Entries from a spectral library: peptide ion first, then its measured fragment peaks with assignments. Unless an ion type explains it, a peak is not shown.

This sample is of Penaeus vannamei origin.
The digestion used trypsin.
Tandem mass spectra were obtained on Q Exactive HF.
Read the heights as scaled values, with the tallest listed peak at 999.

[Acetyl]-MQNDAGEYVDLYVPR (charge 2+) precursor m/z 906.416
101.071 (298) <imm. Q>,
102.055 (180) <imm. E>,
104.053 (184) <imm. M>,
136.076 (663) <imm. Y>,
146.063 (178) <a1>,
174.058 (316) <b1>,
175.119 (447) <y1>,
255.144 (199) <y2-NH3>,
272.172 (999) <y2>,
302.117 (268) <b2>,
358.134 (355) <int(QND)>,
371.239 (523) <y3>,
531.186 (306) <b4>,
534.306 (185) <y4>,
647.388 (449) <y5>,
762.416 (230) <y6>,
1024.551 (240) <y8>,
1210.611 (304) <y10>
Probability: 0.99

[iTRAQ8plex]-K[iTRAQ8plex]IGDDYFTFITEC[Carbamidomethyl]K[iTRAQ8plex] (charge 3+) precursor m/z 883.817
136.076 (255) <imm. Y>,
369.258 (233) <b1^2+>,
425.800 (177) <b2^2+>,
451.315 (467) <y1>,
511.825 (382) <b4^2+>,
569.339 (999) <b5^2+>,
611.349 (392) <y2>,
650.870 (332) <b6^2+>,
724.404 (337) <b7^2+>,
737.510 (166) <b1>,
740.392 (198) <y3>,
765.923 (720) <b8-H2O^2+>,
774.927 (335) <b8^2+>,
839.457 (200) <b9-H2O^2+>,
841.439 (615) <y4>,
848.463 (190) <b9^2+>,
954.529 (199) <y5>,
1101.591 (149) <y6>,
1349.696 (159) <y8>
Probability: 0.99

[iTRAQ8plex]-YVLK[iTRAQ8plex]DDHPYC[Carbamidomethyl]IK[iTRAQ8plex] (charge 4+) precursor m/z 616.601
110.071 (946) <imm. H>,
136.076 (278) <imm. Y>,
233.128 (528) <int(PY-CO)>,
261.123 (208) <int(PY)>,
305.209 (321) <cleaved tag>,
421.153 (204) <int(PYC[Carbamidomethyl])>,
451.315 (999) <y1>,
468.273 (386) <b1>,
492.774 (337) <y5^2+>,
493.949 (212) <b7^3+>,
564.401 (361) <y2>,
567.345 (214) <b2>,
614.381 (340) <b5^2+>,
671.891 (956) <b6^2+>,
724.430 (489) <y3>,
740.422 (447) <b7^2+>,
887.492 (208) <y4>,
984.545 (264) <y5>
Probability: 0.99